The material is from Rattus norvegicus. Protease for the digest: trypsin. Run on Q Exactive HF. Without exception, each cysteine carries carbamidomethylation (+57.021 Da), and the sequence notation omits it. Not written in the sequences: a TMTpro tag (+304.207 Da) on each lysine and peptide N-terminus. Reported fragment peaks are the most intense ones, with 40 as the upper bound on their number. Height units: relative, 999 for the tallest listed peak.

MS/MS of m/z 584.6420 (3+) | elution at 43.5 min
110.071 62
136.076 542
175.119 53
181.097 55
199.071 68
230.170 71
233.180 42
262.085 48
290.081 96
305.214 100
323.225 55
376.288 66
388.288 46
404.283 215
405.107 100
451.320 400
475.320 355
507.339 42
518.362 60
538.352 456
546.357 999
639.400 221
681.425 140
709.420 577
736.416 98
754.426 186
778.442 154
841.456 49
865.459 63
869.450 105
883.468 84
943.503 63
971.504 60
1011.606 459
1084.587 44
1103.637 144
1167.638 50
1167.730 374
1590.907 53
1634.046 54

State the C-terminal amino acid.
Lysine, symbol K.

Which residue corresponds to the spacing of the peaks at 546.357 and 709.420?
gap=163.063; residue=tyrosine (Y); residue mass=163.063

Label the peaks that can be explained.
451.32 = y_1, 538.35 = y_2, 639.40 = y_3, 754.43 = y_4, 883.47 = y_5, 404.28 = b_1, 475.32 = b_2, 546.36 = b_3, 709.42 = b_4, 869.45 = b_5, 736.42 = y_4-H2O, 865.46 = y_5-H2O, 376.29 = a_1, 518.36 = a_3, 681.43 = a_4, 841.46 = a_5, 262.09 = internal CE-CO, 290.08 = internal CE, 405.11 = internal CED, 136.08 = Y immonium, 305.21 = intact tag

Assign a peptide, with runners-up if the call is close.
  VAAYCEDTSK, very high

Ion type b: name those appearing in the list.
b1, b2, b3, b4 and b5.

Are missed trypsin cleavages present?
There are none.